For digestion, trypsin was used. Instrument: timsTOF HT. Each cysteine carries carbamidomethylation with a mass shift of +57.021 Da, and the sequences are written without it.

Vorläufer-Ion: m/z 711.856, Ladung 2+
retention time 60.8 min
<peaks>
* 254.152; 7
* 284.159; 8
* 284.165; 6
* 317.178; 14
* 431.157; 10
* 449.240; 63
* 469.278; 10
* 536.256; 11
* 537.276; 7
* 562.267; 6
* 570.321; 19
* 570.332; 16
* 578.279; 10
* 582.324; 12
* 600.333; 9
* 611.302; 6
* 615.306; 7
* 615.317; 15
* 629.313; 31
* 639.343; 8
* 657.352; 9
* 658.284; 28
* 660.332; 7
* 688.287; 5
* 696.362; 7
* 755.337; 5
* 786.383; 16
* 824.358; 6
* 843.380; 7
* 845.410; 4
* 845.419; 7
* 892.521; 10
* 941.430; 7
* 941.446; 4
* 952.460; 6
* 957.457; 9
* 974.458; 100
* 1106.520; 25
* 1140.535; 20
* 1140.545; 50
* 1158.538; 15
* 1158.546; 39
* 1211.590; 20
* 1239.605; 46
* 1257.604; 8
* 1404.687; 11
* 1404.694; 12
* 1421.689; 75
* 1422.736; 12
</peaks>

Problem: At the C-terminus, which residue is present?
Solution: Phenylalanine (F).

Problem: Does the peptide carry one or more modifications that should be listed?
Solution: Modifications to report: none.

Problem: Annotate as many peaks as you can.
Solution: 449.240 y4, 578.279 y5 +E, 952.460 y9, 1106.520 y11 +PG, 317.178 b3 +TSK, 570.321 b6 +PGV, 657.352 b7 +S, 845.419 b9 +GM, 974.458 b10 +E, 536.256 b11^2 +P, 1158.546 b12 +S, 1257.604 b13 +V, 629.313 b13^2, 639.343 b7-H2O, 696.362 b8-H2O, 1140.535 b12-H2O, 1239.605 b13-H2O, 284.159 internal PSV

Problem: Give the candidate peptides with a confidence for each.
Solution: TSKPGVSGMEPSVF, near certain

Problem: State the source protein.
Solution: Uncharacterized protein (A0A6M4B9T0, Pseudomonas phage), residues 607 to 620.

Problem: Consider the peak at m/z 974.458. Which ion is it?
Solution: Peak m/z 974.458 -> b10: the first 10 residues (TSKPGVSGME), charge 1+.

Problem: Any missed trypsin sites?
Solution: It has none.

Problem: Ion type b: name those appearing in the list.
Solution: b3, b6, b7, b9, b10, b11, b12 and b13.